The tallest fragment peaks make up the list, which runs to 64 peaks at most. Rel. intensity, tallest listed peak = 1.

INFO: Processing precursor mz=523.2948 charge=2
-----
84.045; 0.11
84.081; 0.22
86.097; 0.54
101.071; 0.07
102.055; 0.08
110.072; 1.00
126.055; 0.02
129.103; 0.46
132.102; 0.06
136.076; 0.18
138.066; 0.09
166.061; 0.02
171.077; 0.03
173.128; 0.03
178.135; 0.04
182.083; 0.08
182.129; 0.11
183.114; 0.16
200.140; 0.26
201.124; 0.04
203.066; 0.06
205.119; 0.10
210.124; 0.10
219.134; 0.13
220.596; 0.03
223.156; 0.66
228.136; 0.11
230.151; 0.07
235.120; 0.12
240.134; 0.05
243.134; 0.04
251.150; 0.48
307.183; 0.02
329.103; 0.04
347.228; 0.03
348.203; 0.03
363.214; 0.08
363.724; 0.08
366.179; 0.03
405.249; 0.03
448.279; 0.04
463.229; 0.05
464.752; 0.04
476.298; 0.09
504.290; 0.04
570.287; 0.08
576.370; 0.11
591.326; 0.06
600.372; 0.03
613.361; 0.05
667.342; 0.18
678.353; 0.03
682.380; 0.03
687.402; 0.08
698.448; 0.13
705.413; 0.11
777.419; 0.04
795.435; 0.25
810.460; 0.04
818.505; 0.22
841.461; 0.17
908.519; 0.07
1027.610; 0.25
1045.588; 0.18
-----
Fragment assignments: 205.119 -> y2+; 570.287 -> y5+; 667.342 -> y6+; 795.435 -> y7+; 908.519 -> y8+; 251.150 -> b2+; 476.298 -> b4+; 613.361 -> b5+; 307.183 -> b5++; 363.724 -> b6++; 841.461 -> b7+; 464.752 -> b8++; 777.419 -> y7-H2O+; 223.156 -> a2+; 203.066 -> internal-DS; 235.120 -> internal-PH; 348.203 -> internal-PHI; 363.214 -> internal-KPH; 366.179 -> internal-HID; 463.229 -> internal-PHID; 84.081 -> immonium K-NH3; 86.097 -> immonium L/I; 110.072 -> immonium H
Putative peptide: HIKPHIDSV (firm)
Modifications: none
Chemical formula: C47H76N14O13
Calculated monoisotopic mass: 1044.5716 Da
Share of listed intensity explained: 54%
Backbone bonds with an ion: 8 of 8
Protein's organism: Homo sapiens
Neutral mass: 1044.575 Da
Likely co-fragmented peptide: QVIEKTKSL, charge 2, m/z 523.32; its peaks: 132.102 -> y1+; 219.134 -> y2+; 228.136 -> b2+; 347.228 -> y3+; 448.279 -> y4+; 576.370 -> y5+; 705.413 -> y6+

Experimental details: Material from Homo sapiens was analysed. The sample: extract: MHC class I immunoprecipitated peptides. Which protease was used? None; the peptides were measured undigested. Source instrument: orbitrap.